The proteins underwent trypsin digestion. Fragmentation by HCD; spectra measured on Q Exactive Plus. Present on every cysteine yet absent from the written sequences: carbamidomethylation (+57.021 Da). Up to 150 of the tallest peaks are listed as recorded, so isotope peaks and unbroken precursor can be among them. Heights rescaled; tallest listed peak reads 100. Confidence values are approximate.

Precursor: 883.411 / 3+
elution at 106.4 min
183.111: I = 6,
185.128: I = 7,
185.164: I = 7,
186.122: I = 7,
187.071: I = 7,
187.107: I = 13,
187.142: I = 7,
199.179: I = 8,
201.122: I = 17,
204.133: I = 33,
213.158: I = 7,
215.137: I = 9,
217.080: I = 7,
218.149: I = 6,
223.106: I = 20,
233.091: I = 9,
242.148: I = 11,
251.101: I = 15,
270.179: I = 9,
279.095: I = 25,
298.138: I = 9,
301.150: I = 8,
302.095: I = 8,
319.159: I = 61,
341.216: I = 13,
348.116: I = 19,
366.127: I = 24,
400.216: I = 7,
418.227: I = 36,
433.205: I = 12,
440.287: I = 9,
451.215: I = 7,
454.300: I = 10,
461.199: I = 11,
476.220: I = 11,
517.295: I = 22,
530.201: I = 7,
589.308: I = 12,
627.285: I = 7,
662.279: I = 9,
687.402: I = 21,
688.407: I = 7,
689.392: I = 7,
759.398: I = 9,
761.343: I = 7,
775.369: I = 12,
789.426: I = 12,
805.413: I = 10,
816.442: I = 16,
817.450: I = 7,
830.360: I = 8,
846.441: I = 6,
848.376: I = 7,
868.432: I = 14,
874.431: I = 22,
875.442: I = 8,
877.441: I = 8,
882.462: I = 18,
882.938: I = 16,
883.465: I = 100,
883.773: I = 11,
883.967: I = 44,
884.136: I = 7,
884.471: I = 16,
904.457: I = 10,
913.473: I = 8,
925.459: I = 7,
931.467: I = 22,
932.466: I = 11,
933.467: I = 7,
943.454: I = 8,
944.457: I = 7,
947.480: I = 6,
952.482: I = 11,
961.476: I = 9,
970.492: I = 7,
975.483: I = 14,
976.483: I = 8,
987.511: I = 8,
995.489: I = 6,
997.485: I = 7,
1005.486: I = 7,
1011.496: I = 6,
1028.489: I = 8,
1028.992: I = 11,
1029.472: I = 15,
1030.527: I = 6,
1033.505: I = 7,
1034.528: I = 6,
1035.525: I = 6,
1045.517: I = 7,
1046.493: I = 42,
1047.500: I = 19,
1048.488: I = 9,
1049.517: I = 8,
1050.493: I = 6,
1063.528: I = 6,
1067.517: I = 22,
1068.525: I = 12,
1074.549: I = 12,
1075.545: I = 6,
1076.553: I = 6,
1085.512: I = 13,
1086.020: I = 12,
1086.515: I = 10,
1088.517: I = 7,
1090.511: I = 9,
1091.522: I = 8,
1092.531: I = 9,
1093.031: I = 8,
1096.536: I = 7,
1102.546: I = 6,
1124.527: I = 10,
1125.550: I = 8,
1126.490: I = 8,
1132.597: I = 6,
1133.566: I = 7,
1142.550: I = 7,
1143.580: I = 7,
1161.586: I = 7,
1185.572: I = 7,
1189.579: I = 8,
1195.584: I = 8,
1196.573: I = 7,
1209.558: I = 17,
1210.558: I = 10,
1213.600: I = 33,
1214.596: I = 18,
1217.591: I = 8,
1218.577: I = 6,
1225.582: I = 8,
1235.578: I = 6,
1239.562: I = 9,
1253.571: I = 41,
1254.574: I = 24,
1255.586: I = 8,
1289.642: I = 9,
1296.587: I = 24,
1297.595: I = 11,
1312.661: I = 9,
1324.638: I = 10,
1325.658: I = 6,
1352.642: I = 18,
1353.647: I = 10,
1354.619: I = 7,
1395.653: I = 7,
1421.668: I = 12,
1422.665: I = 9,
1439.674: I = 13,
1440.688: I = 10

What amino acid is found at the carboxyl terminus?
That is lysine (K).

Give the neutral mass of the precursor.
2647.211 Da, which is the difference m/z − 1.00728 multiplied by 3.

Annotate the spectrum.
| m/z | ion |
|---|---|
| 204.133 | y2 +GK |
| 319.159 | y3 +D |
| 418.227 | y4 +V |
| 517.295 | y5 +V |
| 687.402 | y7 +GI |
| 816.442 | y8 +E |
| 931.467 | y9 +D |
| 1046.493 | y10 +D |
| 1209.558 | y11 +Y |
| 1296.587 | y12 +S |
| 1395.653 | y13 +V |
| 1085.512 | y20^2+ |
| 1185.572 | y22^2+ +SI |
| 279.095 | b2 +YD |
| 366.127 | b3 +S |
| 805.413 | b7 |
| 952.482 | b8 +F |
| 1067.517 | b9 +D |
| 1124.527 | b10 +G |
| 1253.571 | b11 +E |
| 627.285 | b11^2+ |
| 1352.642 | b12 +V |
| 1439.674 | b13 +S |
| 186.122 | y2-H2O |
| 187.107 | y2-NH3 |
| 301.150 | y3-H2O |
| 400.216 | y4-H2O |
| 1028.489 | y10-H2O |
| 1029.472 | y10-NH3 |
| 348.116 | b3-H2O |
| 461.199 | b4-H2O |
| 1421.668 | b13-H2O |
| 251.101 | a2 |
| 1096.536 | a10 |
| 1225.582 | a11 |
| 1324.638 | a12 |
| 183.111 | SI-H2O internal |
| 185.164 | IV-CO internal |
| 187.071 | GE internal |
| 201.122 | SI internal |
| 213.158 | IV internal |
| 270.179 | GIV internal |
| 302.095 | DGE internal |
| 476.220 | GRFD internal |
| 688.407 | y7 isotope |
| 817.450 | y8 isotope |
| 932.466 | y9 isotope |
| 933.467 | y9 2nd isotope |
| 1047.500 | y10 isotope |
| 1068.525 | b9 isotope |
| 1086.020 | y20^2+ isotope |
| 1086.515 | y20^2+ 2nd isotope |
| 1210.558 | y11 isotope |
| 1254.574 | b11 isotope |
| 1255.586 | b11 2nd isotope |
| 1297.595 | y12 isotope |
| 1353.647 | b12 isotope |
| 1422.665 | b13-H2O isotope |
| 1440.688 | b13 isotope |

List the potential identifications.
YDSILGRFDGEVSYDDEGIVVDGK [90%]

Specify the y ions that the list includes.
y2, y3, y4, y5, y7, y8, y9, y10, y11, y12, y13, y20 and y22.

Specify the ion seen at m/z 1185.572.
The ion observed at m/z 1185.572 is y22^2+. It represents the last 22 residues (SILGRFDGEVSYDDEGIVVDGK), charge 2+.

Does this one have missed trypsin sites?
The missed-cleavage count is 1, with no cut after R7.

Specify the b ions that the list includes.
b2, b3, b7, b8, b9, b10, b11, b12 and b13.